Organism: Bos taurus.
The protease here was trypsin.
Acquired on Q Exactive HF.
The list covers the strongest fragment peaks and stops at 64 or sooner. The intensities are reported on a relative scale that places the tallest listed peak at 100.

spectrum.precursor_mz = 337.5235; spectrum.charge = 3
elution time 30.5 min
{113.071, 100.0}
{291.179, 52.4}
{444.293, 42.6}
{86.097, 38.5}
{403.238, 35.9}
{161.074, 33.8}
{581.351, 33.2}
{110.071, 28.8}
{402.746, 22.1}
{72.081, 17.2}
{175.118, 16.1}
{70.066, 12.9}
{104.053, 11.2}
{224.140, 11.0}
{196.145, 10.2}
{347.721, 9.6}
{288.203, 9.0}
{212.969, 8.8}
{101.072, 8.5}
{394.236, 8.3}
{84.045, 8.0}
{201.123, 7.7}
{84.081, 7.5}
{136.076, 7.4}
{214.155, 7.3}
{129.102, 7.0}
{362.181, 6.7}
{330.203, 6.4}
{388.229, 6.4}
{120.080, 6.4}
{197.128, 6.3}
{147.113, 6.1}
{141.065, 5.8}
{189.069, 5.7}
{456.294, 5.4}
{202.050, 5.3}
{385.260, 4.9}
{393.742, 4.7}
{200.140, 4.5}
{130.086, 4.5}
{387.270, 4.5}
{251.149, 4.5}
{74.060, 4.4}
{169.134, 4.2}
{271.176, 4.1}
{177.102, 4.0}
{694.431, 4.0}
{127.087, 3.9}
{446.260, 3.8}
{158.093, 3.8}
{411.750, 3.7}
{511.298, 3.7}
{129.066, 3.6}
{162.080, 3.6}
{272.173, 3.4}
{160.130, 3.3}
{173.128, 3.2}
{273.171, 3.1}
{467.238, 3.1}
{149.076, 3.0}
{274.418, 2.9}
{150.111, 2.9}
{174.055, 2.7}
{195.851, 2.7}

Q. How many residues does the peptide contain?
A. Number of residues: 9.

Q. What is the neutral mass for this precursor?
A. Using (m/z − 1.00728) × 3, the mass is 1009.549 Da.

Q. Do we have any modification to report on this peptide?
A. No modifications to list.

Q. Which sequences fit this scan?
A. GMQLHGVLR
Probability: 99%

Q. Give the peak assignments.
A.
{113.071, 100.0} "unknown"
{291.179, 52.4} "y5++"
{444.293, 42.6} "y4"
{86.097, 38.5} "immonium L/I"
{403.238, 35.9} "y7-NH3++"
{161.074, 33.8} "a2"
{581.351, 33.2} "y5"
{110.071, 28.8} "immonium H"
{402.746, 22.1} "unknown"
{72.081, 17.2} "immonium V"
{175.118, 16.1} "y1"
{70.066, 12.9} "unknown"
{104.053, 11.2} "immonium M"
{224.140, 11.0} "unknown"
{196.145, 10.2} "unknown"
{347.721, 9.6} "y6++"
{288.203, 9.0} "y2"
{212.969, 8.8} "unknown"
{101.072, 8.5} "immonium Q"
{394.236, 8.3} "unknown"
{84.045, 8.0} "immonium Q-NH3"
{201.123, 7.7} "unknown"
{84.081, 7.5} "unknown"
{136.076, 7.4} "unknown"
{214.155, 7.3} "unknown"
{129.102, 7.0} "unknown"
{362.181, 6.7} "b7++"
{330.203, 6.4} "unknown"
{388.229, 6.4} "unknown"
{120.080, 6.4} "unknown"
{197.128, 6.3} "unknown"
{147.113, 6.1} "unknown"
{141.065, 5.8} "unknown"
{189.069, 5.7} "b2"
{456.294, 5.4} "unknown"
{202.050, 5.3} "unknown"
{385.260, 4.9} "unknown"
{393.742, 4.7} "unknown"
{200.140, 4.5} "unknown"
{130.086, 4.5} "unknown"
{387.270, 4.5} "y3"
{251.149, 4.5} "internal LH"
{74.060, 4.4} "unknown"
{169.134, 4.2} "unknown"
{271.176, 4.1} "y2-NH3"
{177.102, 4.0} "unknown"
{694.431, 4.0} "y6"
{127.087, 3.9} "unknown"
{446.260, 3.8} "unknown"
{158.093, 3.8} "y1-NH3"
{411.750, 3.7} "y7++"
{511.298, 3.7} "unknown"
{129.066, 3.6} "unknown"
{162.080, 3.6} "a2 isotope"
{272.173, 3.4} "unknown"
{160.130, 3.3} "unknown"
{173.128, 3.2} "unknown"
{273.171, 3.1} "unknown"
{467.238, 3.1} "unknown"
{149.076, 3.0} "unknown"
{274.418, 2.9} "unknown"
{150.111, 2.9} "unknown"
{174.055, 2.7} "unknown"
{195.851, 2.7} "unknown"

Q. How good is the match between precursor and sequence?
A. The error is -0.4 ppm relative to the theoretical m/z of 337.5236.

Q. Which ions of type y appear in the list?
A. y1, y2, y3, y4, y5, y6 and y7.

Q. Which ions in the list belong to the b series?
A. b2 and b7.

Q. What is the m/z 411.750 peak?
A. What appears at m/z 411.750 is y7++, namely the last 7 residues (QLHGVLR), charge 2+.